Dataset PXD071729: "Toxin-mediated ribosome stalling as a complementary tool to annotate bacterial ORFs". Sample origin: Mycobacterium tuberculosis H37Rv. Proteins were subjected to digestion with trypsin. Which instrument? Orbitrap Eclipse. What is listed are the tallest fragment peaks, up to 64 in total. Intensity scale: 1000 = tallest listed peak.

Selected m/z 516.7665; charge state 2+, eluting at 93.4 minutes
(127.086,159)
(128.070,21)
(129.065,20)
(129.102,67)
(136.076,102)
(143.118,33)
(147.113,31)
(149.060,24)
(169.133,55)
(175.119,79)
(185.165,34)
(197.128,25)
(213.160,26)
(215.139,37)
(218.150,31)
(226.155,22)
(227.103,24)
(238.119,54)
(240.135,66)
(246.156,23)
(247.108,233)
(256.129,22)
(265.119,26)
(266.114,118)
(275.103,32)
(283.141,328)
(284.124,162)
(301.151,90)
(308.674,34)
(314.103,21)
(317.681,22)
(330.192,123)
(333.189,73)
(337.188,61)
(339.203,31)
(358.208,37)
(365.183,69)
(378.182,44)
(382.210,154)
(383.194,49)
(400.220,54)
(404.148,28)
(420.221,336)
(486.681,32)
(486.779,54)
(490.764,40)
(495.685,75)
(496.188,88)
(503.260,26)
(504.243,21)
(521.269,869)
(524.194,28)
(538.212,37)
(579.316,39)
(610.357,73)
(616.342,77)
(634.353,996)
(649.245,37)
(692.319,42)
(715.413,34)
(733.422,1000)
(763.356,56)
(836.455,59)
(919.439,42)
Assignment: IGVAAC[+57.0215]NTAR [0.90]
Modified residues: carbamidomethylation on C6
Calculated mass: 1031.5182 Da
Precursor error: +0.2 ppm
Share of listed intensity explained: 4%
Bonds covered: 5 of 9
From protein: Biotin-dependent 3-methylcrotonyl-coenzyme A carboxylase alpha1 subunit (accA1, P9WPQ3)
Organism: Mycobacterium tuberculosis
Ions assigned: 175.119 is y1; 246.156 is y2; 692.319 is y6; 763.356 is y7; 919.439 is y9; 143.118 is a2